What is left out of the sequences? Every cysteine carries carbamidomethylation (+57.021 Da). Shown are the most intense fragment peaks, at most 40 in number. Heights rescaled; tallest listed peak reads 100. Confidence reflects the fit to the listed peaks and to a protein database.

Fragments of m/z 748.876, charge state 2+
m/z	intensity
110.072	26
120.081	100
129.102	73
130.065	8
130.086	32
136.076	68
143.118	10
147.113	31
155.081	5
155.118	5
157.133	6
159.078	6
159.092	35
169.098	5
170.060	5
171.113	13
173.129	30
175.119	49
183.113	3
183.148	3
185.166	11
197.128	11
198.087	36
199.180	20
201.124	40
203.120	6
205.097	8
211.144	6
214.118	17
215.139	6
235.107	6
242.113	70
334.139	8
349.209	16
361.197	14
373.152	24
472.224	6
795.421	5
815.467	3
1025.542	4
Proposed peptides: {"(+26)-TNMVMVFGEITTK": 0.85, "none of these": 0.15}
Bond coverage: 6 of 12; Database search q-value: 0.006
Assignments: 120.081 F immonium, 129.102 y1-H2O, 130.086 y1-NH3, 147.113 y1, 214.118 a2, 242.113 b2, 334.139 int FGE, 349.209 y3, 373.152 b3, 472.224 b4, 795.421 y7, 1025.542 y9

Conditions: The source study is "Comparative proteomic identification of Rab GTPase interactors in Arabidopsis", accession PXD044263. The sample was taken from Arabidopsis thaliana. Sample details: strain: Col-0; material: roots; treatment: naphthyl acetic acid; dose: 5 µM; time: 3 days after treatment (17 days growth); medium: 0.3x Murashige and Skoog, 1% sucrose, liquid; extract: anti-GFP co-immunoprecipitation of crosslinked microsomes. The protein sample was treated with trypsin for digestion. Mass spectrometer used: Q Exactive.